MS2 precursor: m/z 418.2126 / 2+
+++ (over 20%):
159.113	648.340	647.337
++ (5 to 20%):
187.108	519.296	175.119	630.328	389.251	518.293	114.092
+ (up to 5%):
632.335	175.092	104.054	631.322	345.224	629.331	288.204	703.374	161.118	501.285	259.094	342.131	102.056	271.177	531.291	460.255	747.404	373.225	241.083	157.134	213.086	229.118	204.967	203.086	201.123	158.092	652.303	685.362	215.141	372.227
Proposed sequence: TSEETIR (almost certain, 99%)
Molecular formula: C33H58N10O15 | Mass error: +2.8 ppm | Intensity explained: 19% | Precursor neutral mass: 834.411 Da
Explained peaks:
mz,ion
647.337,y(5)+
175.119,y(1)+
389.251,y(3)+
518.293,y(4)+
629.331,y(5)-H2O+
288.204,y(2)+
102.056,immonium E
271.177,y(2)-NH3+
158.092,y(1)-NH3+
372.227,y(3)-NH3+

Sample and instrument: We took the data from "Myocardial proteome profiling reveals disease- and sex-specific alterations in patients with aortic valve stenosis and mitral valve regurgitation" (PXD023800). The specimen is from Homo sapiens. The sample: run type: pooled QC; method: Q Exactive HF-X, label-free data-dependent acquisition, unfractionated. Digested with trypsin. Fragmentation method: HCD.